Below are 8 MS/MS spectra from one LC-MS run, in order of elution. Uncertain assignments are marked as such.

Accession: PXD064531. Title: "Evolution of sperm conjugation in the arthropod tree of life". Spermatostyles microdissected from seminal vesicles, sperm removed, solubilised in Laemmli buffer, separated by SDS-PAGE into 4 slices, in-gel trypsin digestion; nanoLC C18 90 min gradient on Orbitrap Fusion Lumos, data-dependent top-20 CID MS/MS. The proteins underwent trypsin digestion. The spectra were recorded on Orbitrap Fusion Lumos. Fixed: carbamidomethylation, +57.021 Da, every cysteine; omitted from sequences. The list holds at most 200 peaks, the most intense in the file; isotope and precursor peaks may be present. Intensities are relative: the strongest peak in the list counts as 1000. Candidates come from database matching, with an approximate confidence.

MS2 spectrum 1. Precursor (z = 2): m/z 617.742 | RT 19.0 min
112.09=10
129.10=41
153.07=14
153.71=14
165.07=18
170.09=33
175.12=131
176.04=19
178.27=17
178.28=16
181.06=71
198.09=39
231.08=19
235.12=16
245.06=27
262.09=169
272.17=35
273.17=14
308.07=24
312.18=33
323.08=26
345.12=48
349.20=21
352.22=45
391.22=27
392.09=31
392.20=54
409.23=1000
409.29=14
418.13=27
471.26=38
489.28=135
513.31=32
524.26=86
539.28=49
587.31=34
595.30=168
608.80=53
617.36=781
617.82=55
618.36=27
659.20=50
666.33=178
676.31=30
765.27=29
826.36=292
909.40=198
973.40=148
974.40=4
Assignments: y1+ at 175.12 | y2+ at 312.18 | y3+ at 409.23 | y4+ at 524.26 | y5+ at 595.30 | y6+ at 666.33 | y7+ at 826.36 | y8+ at 973.40 | b2+ at 262.09 | y3-H2O+ at 391.22 | y3-NH3+ at 392.20 | y8-CH4SO+ at 909.40 | b2-CH4SO+ at 198.09 | b2-NH3+ at 245.06 | b3-CH4SO+ at 345.12 | b3-NH3+ at 392.09 | internal-PH at 235.12 | internal-M[+15.9949]C at 308.07 | imm R-NH3 at 112.09 | y8+ isotope at 974.40
Candidates, best first: {"NM[+15.9949]M[+15.9949]CAADPHR": "99%"}
Elemental formula: C46H75N17O17S3 | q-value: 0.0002

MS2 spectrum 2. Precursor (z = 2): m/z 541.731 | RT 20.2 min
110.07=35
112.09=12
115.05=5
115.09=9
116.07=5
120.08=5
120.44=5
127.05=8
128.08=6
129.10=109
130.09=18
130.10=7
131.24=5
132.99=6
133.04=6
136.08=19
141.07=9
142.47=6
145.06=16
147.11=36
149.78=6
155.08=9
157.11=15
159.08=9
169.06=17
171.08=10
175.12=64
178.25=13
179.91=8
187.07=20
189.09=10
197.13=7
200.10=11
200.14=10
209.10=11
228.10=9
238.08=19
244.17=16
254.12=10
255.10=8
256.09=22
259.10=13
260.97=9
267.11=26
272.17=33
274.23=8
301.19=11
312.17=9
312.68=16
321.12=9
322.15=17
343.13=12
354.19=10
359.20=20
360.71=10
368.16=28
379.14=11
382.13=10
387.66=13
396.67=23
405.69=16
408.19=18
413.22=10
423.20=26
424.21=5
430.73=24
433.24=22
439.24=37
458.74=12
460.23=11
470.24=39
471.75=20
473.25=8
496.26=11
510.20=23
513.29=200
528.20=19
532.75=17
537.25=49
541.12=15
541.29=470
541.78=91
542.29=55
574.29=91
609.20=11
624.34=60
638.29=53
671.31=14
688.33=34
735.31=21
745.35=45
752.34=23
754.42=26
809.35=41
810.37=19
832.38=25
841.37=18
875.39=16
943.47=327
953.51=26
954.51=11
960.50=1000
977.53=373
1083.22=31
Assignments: y1+ at 175.12 | y2+ at 322.15 | y3+ at 423.20 | y4+ at 537.25 | y5+ at 638.29 | y6+ at 752.34 | y7+ at 809.35 | b2+ at 187.07 | y1-H2O+ at 157.11 | y3-CH4SO+ at 359.20 | y4-CH4SO+ at 473.25 | y5-CH4SO+ at 574.29 | y6-CH4SO+ at 688.33 | y6-NH3+ at 735.31 | y6-NH3++ at 368.16 | y7-CH4SO+ at 745.35 | y7-NH3++ at 396.67 | y8-CH4SO+ at 832.38 | b2-H2O+ at 169.06 | b3-H2O+ at 256.09 | b6-H2O+ at 528.20 | a2+ at 159.08 | imm R-NH3 at 112.09 | y3+ isotope at 424.21
Candidates, best first: {"EGSGNTNTM[+15.9949]R": "90%"}
Elemental formula: C39H67N15O19S | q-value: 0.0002

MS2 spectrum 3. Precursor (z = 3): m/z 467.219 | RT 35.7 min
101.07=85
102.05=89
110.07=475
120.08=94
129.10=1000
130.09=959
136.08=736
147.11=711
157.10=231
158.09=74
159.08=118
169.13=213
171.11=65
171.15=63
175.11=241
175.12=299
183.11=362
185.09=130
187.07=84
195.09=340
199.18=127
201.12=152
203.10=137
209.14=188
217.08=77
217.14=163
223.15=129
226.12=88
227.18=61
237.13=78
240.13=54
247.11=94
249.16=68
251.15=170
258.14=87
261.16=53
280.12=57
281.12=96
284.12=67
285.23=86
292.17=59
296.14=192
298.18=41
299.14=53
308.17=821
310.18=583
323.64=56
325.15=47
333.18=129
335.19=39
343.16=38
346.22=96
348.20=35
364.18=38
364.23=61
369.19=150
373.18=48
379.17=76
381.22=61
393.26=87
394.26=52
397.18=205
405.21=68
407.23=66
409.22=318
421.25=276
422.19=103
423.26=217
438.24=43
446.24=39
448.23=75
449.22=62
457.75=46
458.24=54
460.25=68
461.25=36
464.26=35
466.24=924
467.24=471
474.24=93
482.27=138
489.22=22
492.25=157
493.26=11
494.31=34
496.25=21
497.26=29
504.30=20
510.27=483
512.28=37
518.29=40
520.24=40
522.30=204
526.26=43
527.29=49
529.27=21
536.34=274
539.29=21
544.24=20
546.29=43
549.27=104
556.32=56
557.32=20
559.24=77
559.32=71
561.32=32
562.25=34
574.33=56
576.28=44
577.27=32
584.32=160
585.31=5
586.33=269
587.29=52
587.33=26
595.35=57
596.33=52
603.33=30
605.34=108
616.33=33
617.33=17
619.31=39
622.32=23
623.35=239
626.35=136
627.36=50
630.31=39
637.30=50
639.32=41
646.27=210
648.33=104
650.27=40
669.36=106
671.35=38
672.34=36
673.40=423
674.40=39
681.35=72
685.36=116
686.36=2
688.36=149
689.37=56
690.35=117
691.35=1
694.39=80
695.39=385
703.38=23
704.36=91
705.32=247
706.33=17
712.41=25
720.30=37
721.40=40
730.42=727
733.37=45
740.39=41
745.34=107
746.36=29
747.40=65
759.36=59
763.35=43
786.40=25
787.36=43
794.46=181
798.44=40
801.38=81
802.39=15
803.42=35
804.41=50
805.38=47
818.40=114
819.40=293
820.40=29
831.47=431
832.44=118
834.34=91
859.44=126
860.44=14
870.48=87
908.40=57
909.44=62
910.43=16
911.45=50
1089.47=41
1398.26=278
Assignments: y1+ at 175.12 | y3+ at 422.19 | y4+ at 559.24 | y4++ at 280.12 | y5+ at 646.27 | y5++ at 323.64 | y6+ at 745.34 | y6++ at 373.18 | y7+ at 908.40 | y1-NH3+ at 158.09 | b4-H2O+ at 474.24 | b5-H2O+ at 637.30 | a1+ at 101.07 | imm H at 110.07 | imm Y at 136.08
Candidates, best first: {"QTVYYVSHCSR": "90%"}
Elemental formula: C60H90N18O19S | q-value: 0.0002

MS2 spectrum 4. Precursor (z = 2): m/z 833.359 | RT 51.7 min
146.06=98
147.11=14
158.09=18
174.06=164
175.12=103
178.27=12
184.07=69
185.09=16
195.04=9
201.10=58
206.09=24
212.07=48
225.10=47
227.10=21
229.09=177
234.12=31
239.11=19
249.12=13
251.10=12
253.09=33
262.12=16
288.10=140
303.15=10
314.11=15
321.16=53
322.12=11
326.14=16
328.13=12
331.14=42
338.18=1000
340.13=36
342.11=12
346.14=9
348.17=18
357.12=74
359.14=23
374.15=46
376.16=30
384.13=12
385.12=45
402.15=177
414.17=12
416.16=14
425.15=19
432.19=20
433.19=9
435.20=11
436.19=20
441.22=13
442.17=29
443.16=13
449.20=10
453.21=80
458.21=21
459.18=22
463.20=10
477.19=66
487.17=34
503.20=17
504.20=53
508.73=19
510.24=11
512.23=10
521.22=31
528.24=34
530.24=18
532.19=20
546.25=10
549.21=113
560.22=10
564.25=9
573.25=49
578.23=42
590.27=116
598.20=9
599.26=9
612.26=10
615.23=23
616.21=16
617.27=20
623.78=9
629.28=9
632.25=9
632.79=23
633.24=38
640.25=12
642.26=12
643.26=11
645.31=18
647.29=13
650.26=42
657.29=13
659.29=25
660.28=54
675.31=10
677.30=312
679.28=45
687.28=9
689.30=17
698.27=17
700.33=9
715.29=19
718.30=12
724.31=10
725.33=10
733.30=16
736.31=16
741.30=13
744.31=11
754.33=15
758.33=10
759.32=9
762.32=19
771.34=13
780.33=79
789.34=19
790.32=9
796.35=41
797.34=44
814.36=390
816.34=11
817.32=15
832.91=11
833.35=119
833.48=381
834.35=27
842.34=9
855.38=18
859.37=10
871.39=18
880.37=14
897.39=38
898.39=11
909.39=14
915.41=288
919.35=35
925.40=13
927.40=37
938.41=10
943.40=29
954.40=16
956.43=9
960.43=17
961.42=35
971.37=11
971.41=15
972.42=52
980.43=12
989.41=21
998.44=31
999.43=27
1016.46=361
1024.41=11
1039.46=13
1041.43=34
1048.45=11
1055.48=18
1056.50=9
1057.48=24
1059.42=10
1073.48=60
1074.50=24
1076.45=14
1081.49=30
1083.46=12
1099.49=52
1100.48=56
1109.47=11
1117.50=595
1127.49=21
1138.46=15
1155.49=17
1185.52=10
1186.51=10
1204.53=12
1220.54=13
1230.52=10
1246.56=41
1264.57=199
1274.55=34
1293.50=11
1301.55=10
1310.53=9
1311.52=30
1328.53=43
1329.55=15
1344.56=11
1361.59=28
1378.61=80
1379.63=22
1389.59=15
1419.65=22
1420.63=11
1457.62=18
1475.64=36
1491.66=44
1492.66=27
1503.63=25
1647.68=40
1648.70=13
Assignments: y1+ at 175.12 | y2+ at 338.18 | y3+ at 453.21 | y4+ at 590.27 | y5+ at 677.30 | y6+ at 814.36 | y7+ at 915.41 | y7++ at 458.21 | y8+ at 1016.46 | y8++ at 508.73 | y9+ at 1117.50 | y10+ at 1264.57 | y10++ at 632.79 | y11+ at 1378.61 | b1+ at 174.06 | b2+ at 288.10 | b3+ at 402.15 | b4+ at 549.21 | b5+ at 650.26 | b8+ at 989.41 | b9+ at 1076.45 | b11+ at 1328.53 | y1-NH3+ at 158.09 | y2-NH3+ at 321.16 | y3-H2O+ at 435.20 | y3-NH3+ at 436.19 | y4-NH3+ at 573.25 | y5-H2O+ at 659.29 | y5-NH3+ at 660.28 | y6-H2O+ at 796.35 | y6-NH3+ at 797.34 | y7-H2O+ at 897.39 | y7-H2O++ at 449.20 | y8-H2O+ at 998.44 | y9-H2O+ at 1099.49 | y9-NH3+ at 1100.48 | y10-H2O+ at 1246.56 | y10-H2O++ at 623.78 | y11-NH3+ at 1361.59 | y12-NH3+ at 1475.64 | b3-H2O+ at 384.13 | b3-NH3+ at 385.12 | b4-NH3+ at 532.19 | b5-H2O+ at 632.25 | b5-NH3+ at 633.24 | b6-H2O+ at 733.30 | b8-H2O+ at 971.41 | b9-NH3+ at 1059.42 | b11-H2O+ at 1310.53 | b11-NH3+ at 1311.52 | a1+ at 146.06 | a3+ at 374.15 | a4+ at 521.22 | a8+ at 961.42 | a9+ at 1048.45 | parent++ at 833.35 | internal-NN-CO at 201.10 | internal-HS at 225.10 | internal-NN at 229.09 | internal-NF-CO at 234.12 | internal-TH at 239.11 | internal-FT at 249.12 | internal-HD at 253.09 | internal-NF at 262.12 | internal-SHD-H2O at 322.12 | internal-SHD at 340.13 | internal-NNF at 376.16 | internal-HDY at 416.16 | internal-THSH at 463.20 | internal-HSHD at 477.19 | y7-H2O+ isotope at 898.39 | b11+ isotope at 1329.55 | y11+ isotope at 1379.63
Candidates, best first: {"[+42.0106]-MNNFTTTHSHDYR": "99%"}
Elemental formula: C70H100N22O24S | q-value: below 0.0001

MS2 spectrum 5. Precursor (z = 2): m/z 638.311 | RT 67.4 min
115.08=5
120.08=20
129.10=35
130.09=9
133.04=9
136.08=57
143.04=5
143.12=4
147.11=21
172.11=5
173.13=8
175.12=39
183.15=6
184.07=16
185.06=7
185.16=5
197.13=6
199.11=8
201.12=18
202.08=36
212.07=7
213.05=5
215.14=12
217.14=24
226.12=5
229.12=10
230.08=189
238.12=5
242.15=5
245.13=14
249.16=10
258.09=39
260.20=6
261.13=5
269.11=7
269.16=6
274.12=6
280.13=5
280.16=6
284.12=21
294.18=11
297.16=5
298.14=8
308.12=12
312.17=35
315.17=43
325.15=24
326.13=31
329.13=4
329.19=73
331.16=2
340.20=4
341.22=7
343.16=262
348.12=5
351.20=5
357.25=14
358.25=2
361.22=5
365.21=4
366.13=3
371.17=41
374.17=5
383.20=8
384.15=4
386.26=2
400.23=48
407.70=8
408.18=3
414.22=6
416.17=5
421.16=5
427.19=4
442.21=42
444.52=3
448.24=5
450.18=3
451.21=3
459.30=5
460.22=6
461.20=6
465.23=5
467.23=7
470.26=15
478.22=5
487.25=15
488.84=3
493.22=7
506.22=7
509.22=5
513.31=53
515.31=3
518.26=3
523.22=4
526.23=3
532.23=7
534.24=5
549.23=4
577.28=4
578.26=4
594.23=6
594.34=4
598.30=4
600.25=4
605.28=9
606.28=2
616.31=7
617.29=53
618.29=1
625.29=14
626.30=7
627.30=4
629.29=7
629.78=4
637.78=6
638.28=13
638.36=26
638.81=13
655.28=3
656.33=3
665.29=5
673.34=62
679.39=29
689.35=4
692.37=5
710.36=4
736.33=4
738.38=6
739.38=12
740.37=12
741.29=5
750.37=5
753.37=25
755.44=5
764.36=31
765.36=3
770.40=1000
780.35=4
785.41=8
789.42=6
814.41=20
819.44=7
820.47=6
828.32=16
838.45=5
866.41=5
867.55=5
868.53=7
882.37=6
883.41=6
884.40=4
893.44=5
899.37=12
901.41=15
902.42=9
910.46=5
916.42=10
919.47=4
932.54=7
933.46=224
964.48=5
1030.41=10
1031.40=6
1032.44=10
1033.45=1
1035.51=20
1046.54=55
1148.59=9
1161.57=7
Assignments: y1+ at 175.12 | y3+ at 329.19 | y4+ at 400.23 | y5+ at 513.31 | y6+ at 673.34 | y7+ at 770.40 | y8+ at 933.46 | y8++ at 467.23 | y9+ at 1046.54 | y10+ at 1161.57 | b2+ at 230.08 | b3+ at 343.16 | b4+ at 506.22 | y3-NH3+ at 312.17 | y4-NH3+ at 383.20 | y7-NH3+ at 753.37 | y8-NH3+ at 916.42 | b2-H2O+ at 212.07 | b2-NH3+ at 213.05 | b3-H2O+ at 325.15 | b3-NH3+ at 326.13 | a2+ at 202.08 | a3+ at 315.17 | internal-DL-CO at 201.12 | internal-APG at 226.12 | internal-DL at 229.12 | internal-PC at 258.09 | internal-CL at 274.12 | internal-PCL at 371.17 | internal-YPC at 421.16 | internal-PCLA at 442.21 | imm C(cam) at 133.04 | imm Y at 136.08
Candidates, best first: {"NDLYPCLAPGR": "99%"}
Elemental formula: C55H86N16O17S | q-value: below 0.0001

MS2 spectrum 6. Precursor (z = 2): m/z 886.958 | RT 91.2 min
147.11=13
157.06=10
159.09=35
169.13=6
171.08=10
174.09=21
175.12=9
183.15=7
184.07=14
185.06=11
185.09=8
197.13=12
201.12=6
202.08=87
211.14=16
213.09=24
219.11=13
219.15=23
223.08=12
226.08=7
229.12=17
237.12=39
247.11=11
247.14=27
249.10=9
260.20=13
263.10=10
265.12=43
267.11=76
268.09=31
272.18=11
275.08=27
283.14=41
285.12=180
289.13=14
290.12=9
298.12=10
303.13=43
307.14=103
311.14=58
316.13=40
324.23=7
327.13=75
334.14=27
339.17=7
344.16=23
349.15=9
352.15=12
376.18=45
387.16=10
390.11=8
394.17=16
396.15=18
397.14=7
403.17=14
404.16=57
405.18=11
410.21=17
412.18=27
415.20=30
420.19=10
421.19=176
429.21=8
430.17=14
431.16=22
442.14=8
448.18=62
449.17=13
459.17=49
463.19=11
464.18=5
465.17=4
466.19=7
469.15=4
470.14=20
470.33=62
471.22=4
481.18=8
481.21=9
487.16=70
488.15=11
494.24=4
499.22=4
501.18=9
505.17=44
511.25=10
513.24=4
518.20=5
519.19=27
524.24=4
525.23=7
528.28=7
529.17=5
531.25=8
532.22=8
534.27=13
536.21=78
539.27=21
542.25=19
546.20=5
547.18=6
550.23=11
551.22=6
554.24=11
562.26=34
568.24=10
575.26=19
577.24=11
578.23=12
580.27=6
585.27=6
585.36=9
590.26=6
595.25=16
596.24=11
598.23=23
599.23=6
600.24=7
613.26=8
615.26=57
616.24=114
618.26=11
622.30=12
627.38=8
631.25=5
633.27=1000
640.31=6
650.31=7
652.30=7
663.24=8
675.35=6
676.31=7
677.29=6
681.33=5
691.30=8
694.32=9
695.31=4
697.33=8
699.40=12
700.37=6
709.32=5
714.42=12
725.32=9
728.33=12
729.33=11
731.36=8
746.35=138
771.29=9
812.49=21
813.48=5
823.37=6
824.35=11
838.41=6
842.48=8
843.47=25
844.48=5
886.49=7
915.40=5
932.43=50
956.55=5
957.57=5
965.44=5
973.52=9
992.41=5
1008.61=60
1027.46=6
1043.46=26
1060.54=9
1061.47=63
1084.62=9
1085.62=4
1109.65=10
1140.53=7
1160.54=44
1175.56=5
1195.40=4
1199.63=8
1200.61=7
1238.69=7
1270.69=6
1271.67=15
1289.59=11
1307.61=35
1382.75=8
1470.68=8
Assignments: y1+ at 147.11 | y2+ at 260.20 | y4+ at 470.33 | y5+ at 585.36 | y6+ at 699.40 | y7+ at 812.49 | y9+ at 1008.61 | y10+ at 1109.65 | y11+ at 1238.69 | y13+ at 1382.75 | b5+ at 448.18 | b5-H2O+ at 430.17 | a5+ at 420.19 | y7+ isotope at 813.48
Candidates, best first: {"GAFDGSETPVINDPLLK": "90%"}
Elemental formula: C79H125N19O27 | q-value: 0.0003
Apparently also in the isolation window: NSTYFVEWIPDNCK (2+, m/z 886.90): b2+ at 202.08 | b3+ at 303.13 | y2+ at 307.14 | y3+ at 421.19 | b4+ at 466.19 | y4+ at 536.21 | b5+ at 613.26 | y5+ at 633.27 | y6+ at 746.35 | y7+ at 932.43 | y8+ at 1061.47 | y9+ at 1160.54 | y10+ at 1307.61

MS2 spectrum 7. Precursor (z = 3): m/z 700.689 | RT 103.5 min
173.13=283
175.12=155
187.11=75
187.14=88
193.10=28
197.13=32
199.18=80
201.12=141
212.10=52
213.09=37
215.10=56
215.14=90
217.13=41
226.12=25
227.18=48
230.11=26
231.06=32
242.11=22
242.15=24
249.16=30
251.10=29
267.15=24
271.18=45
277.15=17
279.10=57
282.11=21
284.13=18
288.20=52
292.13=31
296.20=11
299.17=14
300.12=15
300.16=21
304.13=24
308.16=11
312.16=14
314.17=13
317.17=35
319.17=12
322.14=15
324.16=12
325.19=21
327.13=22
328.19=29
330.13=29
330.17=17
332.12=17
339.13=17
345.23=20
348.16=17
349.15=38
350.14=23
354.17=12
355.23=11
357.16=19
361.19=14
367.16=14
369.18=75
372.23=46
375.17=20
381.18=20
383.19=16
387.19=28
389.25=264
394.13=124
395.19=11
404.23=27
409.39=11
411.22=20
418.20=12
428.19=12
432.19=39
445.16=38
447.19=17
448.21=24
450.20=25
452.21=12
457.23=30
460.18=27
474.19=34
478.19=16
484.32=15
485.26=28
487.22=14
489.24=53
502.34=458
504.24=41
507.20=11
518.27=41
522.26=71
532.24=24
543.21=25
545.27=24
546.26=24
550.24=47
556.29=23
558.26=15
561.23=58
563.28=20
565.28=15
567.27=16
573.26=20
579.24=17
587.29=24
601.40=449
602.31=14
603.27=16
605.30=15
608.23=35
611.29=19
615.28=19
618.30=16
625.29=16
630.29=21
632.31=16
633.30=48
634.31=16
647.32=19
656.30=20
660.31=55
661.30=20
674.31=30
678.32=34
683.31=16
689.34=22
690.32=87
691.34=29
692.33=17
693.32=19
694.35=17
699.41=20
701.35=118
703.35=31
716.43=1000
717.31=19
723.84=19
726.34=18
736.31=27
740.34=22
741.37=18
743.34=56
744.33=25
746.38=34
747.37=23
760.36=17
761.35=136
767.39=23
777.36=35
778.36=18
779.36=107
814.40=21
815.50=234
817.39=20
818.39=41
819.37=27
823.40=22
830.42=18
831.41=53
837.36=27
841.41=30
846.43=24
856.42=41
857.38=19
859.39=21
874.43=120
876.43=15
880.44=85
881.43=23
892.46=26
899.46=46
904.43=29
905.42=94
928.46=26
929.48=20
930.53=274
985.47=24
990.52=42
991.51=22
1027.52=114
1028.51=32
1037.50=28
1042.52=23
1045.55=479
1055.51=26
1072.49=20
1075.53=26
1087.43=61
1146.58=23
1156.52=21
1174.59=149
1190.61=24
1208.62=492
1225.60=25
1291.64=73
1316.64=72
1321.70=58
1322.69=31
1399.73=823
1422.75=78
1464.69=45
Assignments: y1+ at 175.12 | y2+ at 288.20 | y3+ at 389.25 | y4+ at 502.34 | y5+ at 601.40 | y6+ at 716.43 | y7+ at 815.50 | y8+ at 930.53 | y9+ at 1045.55 | y10+ at 1208.62 | y11+ at 1321.70 | y12+ at 1422.75 | b2+ at 201.12 | b3+ at 330.17 | b4+ at 387.19 | b5+ at 550.24 | b7+ at 779.36 | b9+ at 1055.51 | y2-NH3+ at 271.18 | y3-NH3+ at 372.23 | y4-H2O+ at 484.32 | y9-NH3+ at 1028.51 | y10-H2O+ at 1190.61 | y13-NH3++ at 767.39 | b3-H2O+ at 312.16 | b4-H2O+ at 369.18 | b5-H2O+ at 532.24 | b7-H2O+ at 761.35 | b8-H2O+ at 874.43 | b9-H2O+ at 1037.50 | a2+ at 173.13 | a5+ at 522.26 | internal-DV-CO at 187.11 | internal-TL-CO at 187.14 | internal-TL-H2O at 197.13 | internal-QT-H2O at 212.10 | internal-DV at 215.10 | internal-TL at 215.14 | internal-QT at 230.11 | internal-DD at 231.06 | internal-LY-CO at 249.16 | internal-YD-CO at 251.10 | internal-LY at 277.15 | internal-YD at 279.10 | internal-YQ at 292.13 | internal-LEG at 300.16 | internal-VDV at 314.17 | internal-DVI at 328.19 | internal-DDV at 330.13 | internal-EGY-H2O at 332.12 | internal-GYQ at 349.15 | internal-EGY at 350.14 | internal-YDD at 394.13 | internal-GYQT at 450.20 | internal-EGYQ at 478.19 | y11+ isotope at 1322.69
Candidates, best first: {"SLEGYQTLYDDVDVITIR": "99%"}
Elemental formula: C93H146N22O33 | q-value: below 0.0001

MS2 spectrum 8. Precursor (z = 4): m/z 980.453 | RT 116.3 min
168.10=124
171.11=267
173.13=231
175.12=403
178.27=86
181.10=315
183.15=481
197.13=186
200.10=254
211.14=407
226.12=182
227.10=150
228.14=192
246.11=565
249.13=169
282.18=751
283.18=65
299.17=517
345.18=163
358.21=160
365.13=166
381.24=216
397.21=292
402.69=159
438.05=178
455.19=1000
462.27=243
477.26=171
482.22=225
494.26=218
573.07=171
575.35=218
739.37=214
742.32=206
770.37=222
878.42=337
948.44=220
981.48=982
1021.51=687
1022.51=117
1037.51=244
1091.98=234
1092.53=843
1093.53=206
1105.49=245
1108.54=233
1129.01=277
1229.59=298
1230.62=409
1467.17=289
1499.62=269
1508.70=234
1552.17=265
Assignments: y1+ at 175.12 | y4+ at 462.27 | y5+ at 575.35 | y8+ at 1021.51 | y9+ at 1092.53 | y10+ at 1229.59 | y18++ at 1091.98 | b3+ at 246.11 | b4+ at 345.18 | internal-GAA at 200.10 | internal-AVG at 228.14 | internal-PLA at 282.18 | internal-ACHI at 482.22 | internal-PLA isotope at 283.18 | y8+ isotope at 1022.51 | y9+ isotope at 1093.53
Candidates, best first: {"SGTVPTPLAVGM[+15.9949]GAACHIASQEMEYDHAWMELLSSR": "70%", "SGTVPTPLAVGMGAACHIASQEM[+15.9949]EYDHAWMELLSSR": "10%", "SGTVPTPLAVGMGAACHIASQEMEYDHAWM[+15.9949]ELLSSR": "5%"}